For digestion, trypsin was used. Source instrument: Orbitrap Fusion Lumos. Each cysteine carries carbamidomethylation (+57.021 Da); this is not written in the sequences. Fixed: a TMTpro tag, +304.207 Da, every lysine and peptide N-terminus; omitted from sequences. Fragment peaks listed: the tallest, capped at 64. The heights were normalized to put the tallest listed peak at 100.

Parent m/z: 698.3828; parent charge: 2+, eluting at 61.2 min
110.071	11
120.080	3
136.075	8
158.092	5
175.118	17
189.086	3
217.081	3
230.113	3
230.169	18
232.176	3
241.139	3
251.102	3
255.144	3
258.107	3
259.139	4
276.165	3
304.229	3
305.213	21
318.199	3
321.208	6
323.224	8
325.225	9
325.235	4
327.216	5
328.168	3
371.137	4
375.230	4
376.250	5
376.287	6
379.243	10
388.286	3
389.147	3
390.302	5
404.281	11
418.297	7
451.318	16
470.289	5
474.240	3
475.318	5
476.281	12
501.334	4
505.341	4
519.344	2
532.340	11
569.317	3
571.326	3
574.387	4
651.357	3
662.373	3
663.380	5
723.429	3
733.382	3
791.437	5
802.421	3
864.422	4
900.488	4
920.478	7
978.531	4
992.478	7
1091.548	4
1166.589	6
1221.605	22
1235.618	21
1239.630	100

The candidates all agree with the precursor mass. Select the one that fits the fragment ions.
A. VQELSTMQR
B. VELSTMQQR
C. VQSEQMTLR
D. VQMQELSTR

Option D. Matched b and y ions: 5 for A, 3 for B, 5 for C and 11 for D.

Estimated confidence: almost certain, 99%
Annotation: 158.092 y1-NH3 | 175.118 y1 | 259.139 y2-NH3 | 276.165 y2 | 305.213 cleaved tag | 371.137 internal MQE-H2O | 376.287 a1 | 389.147 internal MQE | 404.281 b1 | 476.281 y4 | 532.340 b2 | 663.380 b3 | 733.382 y6 | 791.437 b4 | 864.422 y7 | 920.478 b5 | 992.478 y8